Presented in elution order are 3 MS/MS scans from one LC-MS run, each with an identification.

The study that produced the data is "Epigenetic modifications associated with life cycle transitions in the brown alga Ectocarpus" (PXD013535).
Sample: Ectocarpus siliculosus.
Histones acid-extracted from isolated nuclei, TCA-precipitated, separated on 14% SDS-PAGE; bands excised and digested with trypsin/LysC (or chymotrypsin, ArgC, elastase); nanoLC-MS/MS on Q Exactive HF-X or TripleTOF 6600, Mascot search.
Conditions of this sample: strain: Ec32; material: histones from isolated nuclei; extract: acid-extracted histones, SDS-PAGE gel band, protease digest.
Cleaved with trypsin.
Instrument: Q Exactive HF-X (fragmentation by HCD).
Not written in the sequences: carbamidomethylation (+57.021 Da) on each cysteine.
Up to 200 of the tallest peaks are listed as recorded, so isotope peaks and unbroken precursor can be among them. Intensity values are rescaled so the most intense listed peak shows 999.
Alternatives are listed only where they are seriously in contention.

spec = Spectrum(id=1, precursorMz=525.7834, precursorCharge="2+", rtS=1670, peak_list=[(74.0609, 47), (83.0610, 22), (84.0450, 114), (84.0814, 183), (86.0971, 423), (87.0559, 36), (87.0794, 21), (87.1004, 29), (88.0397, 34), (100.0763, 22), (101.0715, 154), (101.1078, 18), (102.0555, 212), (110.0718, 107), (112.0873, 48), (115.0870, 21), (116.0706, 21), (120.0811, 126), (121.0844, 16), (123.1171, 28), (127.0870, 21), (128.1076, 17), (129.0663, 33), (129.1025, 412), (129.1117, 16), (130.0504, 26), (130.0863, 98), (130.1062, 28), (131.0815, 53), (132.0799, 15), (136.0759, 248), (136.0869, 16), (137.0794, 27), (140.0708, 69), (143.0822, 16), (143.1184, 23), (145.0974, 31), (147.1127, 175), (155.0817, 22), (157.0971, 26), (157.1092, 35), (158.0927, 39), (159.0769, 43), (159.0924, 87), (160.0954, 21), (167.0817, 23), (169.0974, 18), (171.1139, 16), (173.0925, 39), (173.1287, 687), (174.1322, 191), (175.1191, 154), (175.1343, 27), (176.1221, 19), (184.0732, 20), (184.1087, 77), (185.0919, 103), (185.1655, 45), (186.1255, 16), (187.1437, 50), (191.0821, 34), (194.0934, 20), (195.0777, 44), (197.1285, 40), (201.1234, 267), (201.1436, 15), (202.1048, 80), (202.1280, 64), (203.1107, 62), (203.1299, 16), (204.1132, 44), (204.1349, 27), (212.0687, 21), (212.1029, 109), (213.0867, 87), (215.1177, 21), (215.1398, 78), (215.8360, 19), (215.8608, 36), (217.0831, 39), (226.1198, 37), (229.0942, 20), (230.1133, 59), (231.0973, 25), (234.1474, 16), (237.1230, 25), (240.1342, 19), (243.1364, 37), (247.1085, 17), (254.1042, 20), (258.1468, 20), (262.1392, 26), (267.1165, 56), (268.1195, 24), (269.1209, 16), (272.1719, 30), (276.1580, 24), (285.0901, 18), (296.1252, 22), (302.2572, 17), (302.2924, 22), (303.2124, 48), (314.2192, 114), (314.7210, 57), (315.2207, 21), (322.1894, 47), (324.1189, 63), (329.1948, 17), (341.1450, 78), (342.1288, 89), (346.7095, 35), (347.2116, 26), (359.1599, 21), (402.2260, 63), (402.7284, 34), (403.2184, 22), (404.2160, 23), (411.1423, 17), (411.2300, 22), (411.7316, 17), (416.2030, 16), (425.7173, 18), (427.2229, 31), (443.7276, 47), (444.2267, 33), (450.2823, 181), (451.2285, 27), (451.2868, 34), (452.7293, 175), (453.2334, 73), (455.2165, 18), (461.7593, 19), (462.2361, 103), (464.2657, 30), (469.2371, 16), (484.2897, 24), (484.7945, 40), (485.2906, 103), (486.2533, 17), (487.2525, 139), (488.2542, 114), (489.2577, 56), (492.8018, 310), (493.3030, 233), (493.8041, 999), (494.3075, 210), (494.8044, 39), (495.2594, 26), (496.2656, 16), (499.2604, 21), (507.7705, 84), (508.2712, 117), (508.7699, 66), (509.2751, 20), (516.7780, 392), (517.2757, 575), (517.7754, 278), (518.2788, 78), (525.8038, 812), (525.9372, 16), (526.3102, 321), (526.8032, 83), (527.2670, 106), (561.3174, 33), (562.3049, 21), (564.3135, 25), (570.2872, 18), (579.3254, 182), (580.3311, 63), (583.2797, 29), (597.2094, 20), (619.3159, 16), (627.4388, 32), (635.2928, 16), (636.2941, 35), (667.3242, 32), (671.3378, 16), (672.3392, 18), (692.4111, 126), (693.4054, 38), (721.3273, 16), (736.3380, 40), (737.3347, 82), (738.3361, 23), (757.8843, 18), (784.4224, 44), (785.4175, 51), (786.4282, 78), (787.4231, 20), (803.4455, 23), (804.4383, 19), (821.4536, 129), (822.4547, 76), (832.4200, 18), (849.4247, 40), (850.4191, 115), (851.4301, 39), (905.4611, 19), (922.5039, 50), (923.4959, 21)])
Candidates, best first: {"QTELEFRK": "99%"}
Calculated monoisotopic mass: 1049.5506 Da | Precursor error: +1.6 ppm | Explained intensity: 36% | Cleavages seen: 7 of 7
Marked peaks: 74.0609 = imm. T, 84.0450 = imm. E-H2O, 84.0814 = imm. K-NH3, 86.0971 = imm. L/I, 87.1004 = imm. L/I isotope, 101.0715 = a1, 101.1078 = imm. K, 102.0555 = imm. E, 112.0873 = imm. R-NH3, 120.0811 = imm. F, 121.0844 = imm. F isotope, 129.1025 = y1-H2O, 130.0863 = y1-NH3, 147.1127 = y1, 212.1029 = b2-H2O, 213.0867 = b2-NH3, 230.1133 = b2, 303.2124 = y2, 341.1450 = b3-H2O, 342.1288 = b3-NH3, 346.7095 = y5^2, 347.2116 = y5^2 isotope, 359.1599 = b3, 402.2260 = y6-H2O^2, 402.7284 = y6-H2O^2 isotope, 411.2300 = y6^2, 411.7316 = y6^2 isotope, 443.7276 = b7-H2O^2, 444.2267 = b7-H2O^2 isotope, 450.2823 = y3, 451.2868 = y3 isotope, 452.7293 = b7^2, 453.2334 = b7^2 isotope, 455.2165 = b4-NH3, 461.7593 = y7^2, 516.7780 = precursor-H2O^2, 517.2757 = precursor-NH3^2, 517.7754 = precursor-NH3^2 isotope, 518.2788 = precursor-NH3^2 2nd isotope, 561.3174 = y4-H2O, 562.3049 = y4-NH3, 579.3254 = y4, 580.3311 = y4 isotope, 583.2797 = b5-H2O, 692.4111 = y5, 803.4455 = y6-H2O, 821.4536 = y6, 822.4547 = y6 isotope, 922.5039 = y7

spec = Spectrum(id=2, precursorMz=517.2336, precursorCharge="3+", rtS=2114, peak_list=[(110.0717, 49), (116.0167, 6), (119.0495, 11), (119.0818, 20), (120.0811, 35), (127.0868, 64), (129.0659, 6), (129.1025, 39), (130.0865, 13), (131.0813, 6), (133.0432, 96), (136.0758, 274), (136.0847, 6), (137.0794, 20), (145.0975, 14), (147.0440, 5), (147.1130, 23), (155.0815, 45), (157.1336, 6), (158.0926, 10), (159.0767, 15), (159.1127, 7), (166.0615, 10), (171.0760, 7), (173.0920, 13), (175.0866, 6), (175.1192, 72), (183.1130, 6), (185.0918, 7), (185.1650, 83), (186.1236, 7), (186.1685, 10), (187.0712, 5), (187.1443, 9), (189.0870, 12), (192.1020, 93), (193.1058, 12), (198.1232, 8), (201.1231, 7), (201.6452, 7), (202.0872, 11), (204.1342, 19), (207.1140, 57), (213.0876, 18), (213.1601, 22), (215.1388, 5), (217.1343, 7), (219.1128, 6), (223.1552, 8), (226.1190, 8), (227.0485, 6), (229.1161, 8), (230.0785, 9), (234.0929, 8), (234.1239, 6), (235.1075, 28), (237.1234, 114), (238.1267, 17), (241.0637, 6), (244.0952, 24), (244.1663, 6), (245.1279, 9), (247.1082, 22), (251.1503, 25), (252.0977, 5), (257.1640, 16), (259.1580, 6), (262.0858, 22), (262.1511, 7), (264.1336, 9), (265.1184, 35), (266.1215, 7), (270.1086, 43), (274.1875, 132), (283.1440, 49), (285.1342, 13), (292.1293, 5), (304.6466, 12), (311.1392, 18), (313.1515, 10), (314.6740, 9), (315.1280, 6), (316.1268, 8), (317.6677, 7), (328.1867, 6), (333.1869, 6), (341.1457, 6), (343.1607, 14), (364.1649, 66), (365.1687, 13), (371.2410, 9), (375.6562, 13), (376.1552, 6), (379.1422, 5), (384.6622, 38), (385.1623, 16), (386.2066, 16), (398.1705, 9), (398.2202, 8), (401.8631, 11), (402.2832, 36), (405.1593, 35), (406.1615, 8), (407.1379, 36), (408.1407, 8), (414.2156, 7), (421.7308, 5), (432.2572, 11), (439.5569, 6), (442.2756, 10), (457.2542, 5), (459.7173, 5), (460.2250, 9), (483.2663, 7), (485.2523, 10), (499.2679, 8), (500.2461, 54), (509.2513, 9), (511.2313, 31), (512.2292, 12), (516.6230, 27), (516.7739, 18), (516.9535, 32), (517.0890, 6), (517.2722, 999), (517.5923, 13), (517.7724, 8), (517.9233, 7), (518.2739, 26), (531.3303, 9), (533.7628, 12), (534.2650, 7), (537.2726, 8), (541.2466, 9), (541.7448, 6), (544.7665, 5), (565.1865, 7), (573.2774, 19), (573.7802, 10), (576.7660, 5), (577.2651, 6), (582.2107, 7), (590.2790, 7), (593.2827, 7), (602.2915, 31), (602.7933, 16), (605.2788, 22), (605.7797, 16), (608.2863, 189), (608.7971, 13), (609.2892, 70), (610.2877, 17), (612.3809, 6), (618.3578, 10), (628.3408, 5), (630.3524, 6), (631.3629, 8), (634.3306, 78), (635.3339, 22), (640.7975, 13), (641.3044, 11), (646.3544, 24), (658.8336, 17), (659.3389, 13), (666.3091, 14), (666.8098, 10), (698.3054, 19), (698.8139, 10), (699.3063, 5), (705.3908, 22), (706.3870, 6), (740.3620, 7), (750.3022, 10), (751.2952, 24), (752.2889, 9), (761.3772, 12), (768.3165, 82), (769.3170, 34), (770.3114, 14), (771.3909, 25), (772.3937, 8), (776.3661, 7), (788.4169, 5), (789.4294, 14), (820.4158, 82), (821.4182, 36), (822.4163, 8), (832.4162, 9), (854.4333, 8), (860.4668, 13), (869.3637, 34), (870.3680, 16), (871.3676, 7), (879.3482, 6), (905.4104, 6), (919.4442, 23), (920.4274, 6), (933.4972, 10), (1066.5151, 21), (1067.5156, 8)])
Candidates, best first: {"GPDAGAYM(ox)HPSFQR": "99%"}
Calculated monoisotopic mass: 1548.6780 Da | Precursor error: +0.7 ppm | Explained intensity: 21% | Cleavages seen: 10 of 13
Marked peaks: 110.0717 = imm. H, 120.0811 = imm. F, 127.0868 = a2, 136.0758 = imm. Y, 137.0794 = imm. Y isotope, 155.0815 = b2, 158.0926 = y1-NH3, 175.1192 = y1, 244.0952 = int. DAG, 252.0977 = b3-H2O, 270.1086 = b3, 292.1293 = int. GAY, 313.1515 = a4, 315.1280 = int. DAGA, 317.6677 = y5^2, 341.1457 = b4, 398.1705 = b5, 459.7173 = y7^2, 509.2513 = y8-CH4SO^2, 511.2313 = precursor-H2O^3, 537.2726 = y4, 541.2466 = y8^2, 541.7448 = y8^2 isotope, 544.7665 = y9-CH4SO^2, 573.2774 = y10-CH4SO^2, 573.7802 = y10-CH4SO^2 isotope, 576.7660 = y9^2, 577.2651 = y9^2 isotope, 605.2788 = y10^2, 605.7797 = y10^2 isotope, 608.7971 = y11-CH4SO^2, 634.3306 = y5, 635.3339 = y5 isotope, 640.7975 = y11^2, 641.3044 = y11^2 isotope, 666.3091 = y12-CH4SO^2, 666.8098 = y12-CH4SO^2 isotope, 698.3054 = y12^2, 771.3909 = y6, 772.3937 = y6 isotope
Likely co-fragmented peptide: VIDSSVVASR [z=2] - 213.1601 = b2, 262.1511 = y2, 328.1867 = b3, 333.1869 = y3, 432.2572 = y4, 618.3578 = y6, 705.3908 = y7, 820.4158 = y8, 933.4972 = y9

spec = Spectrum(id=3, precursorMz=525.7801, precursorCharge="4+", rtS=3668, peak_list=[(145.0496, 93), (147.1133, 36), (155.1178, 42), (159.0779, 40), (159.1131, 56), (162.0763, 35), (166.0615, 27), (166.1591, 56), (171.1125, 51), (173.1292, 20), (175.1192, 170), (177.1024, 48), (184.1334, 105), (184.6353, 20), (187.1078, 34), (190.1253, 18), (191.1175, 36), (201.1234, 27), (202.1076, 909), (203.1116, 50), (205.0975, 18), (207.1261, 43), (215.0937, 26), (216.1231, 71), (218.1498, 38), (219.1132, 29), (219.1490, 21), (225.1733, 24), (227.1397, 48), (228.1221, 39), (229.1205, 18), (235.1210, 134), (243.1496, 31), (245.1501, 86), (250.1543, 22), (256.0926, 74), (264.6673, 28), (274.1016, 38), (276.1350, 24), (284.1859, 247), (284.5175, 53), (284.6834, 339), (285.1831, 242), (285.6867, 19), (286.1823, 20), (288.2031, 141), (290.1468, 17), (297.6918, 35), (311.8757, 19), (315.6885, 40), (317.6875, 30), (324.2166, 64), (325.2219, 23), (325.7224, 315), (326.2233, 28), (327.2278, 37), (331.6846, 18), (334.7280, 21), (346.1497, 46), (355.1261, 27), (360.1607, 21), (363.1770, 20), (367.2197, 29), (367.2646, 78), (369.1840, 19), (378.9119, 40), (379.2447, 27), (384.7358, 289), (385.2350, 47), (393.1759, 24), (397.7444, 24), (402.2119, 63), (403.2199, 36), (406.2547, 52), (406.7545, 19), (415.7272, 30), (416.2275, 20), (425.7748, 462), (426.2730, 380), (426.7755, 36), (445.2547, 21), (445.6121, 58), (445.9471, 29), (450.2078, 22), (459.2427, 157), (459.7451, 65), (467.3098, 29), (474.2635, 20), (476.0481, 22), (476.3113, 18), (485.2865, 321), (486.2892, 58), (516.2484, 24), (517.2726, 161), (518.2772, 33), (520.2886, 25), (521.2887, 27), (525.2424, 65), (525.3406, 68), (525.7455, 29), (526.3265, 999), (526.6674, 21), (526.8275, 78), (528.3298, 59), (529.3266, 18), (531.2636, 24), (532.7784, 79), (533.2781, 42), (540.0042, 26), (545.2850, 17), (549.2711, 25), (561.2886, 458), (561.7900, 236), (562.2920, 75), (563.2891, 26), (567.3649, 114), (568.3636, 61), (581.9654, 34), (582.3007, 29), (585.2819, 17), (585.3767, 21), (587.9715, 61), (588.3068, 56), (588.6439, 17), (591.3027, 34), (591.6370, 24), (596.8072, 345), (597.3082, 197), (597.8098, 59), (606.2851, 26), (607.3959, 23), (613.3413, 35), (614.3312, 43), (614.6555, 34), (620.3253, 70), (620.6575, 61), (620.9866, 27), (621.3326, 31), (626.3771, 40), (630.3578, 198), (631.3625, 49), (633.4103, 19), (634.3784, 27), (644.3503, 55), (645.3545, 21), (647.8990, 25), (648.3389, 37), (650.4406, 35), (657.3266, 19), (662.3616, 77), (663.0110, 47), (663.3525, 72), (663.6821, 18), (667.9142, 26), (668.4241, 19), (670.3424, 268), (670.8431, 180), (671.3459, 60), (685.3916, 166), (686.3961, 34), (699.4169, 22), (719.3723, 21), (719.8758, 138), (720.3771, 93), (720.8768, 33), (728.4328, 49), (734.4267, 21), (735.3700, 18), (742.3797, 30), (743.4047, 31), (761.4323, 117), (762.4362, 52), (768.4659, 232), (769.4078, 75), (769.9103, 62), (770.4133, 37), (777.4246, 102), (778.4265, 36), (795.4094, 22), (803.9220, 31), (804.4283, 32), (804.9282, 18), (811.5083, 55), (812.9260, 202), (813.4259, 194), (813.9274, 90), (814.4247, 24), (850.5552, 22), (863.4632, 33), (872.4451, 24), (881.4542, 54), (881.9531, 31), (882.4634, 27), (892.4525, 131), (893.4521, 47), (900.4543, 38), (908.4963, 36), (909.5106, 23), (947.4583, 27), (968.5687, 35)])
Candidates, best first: {"LGAPHSVVFAGFSAEALRDR": "99%"}
Calculated monoisotopic mass: 2099.0912 Da | Precursor error: +0.0 ppm | Explained intensity: 31% | Cleavages seen: 16 of 19
Marked peaks: 171.1125 = b2, 175.1192 = y1, 276.1350 = int. FAG, 290.1468 = y2, 315.6885 = y5^2, 331.6846 = b7^2, 363.1770 = int. GAPH, 415.7272 = y7^2, 416.2275 = y7^2 isotope, 459.2427 = y8^2, 459.7451 = y8^2 isotope, 520.2886 = int. PHSVV, 532.7784 = y9^2, 533.2781 = y9^2 isotope, 545.2850 = b6-H2O, 561.2886 = y10^2, 561.7900 = y10^2 isotope, 562.2920 = y10^2 2nd isotope, 587.9715 = y16^3, 588.3068 = y16^3 isotope, 588.6439 = y16^3 2nd isotope, 596.8072 = y11^2, 597.3082 = y11^2 isotope, 597.8098 = y11^2 2nd isotope, 613.3413 = y5-NH3, 620.3253 = y17^3, 620.6575 = y17^3 isotope, 620.9866 = y17^3 2nd isotope, 644.3503 = b7-H2O, 645.3545 = b7-H2O isotope, 662.3616 = b7, 663.0110 = y19^3, 670.3424 = y12^2, 670.8431 = y12^2 isotope, 671.3459 = y12^2 2nd isotope, 719.8758 = y13^2, 720.3771 = y13^2 isotope, 720.8768 = y13^2 2nd isotope, 742.3797 = y6-NH3, 761.4323 = b8, 762.4362 = b8 isotope, 769.4078 = y14^2, 769.9103 = y14^2 isotope, 770.4133 = y14^2 2nd isotope, 803.9220 = y15-H2O^2, 804.4283 = y15-H2O^2 isotope, 804.9282 = y15-H2O^2 2nd isotope, 812.9260 = y15^2, 813.4259 = y15^2 isotope, 813.9274 = y15^2 2nd isotope, 814.4247 = y15^2 3rd isotope, 872.4451 = y16-H2O^2, 881.4542 = y16^2, 881.9531 = y16^2 isotope, 900.4543 = y8-NH3, 908.4963 = b9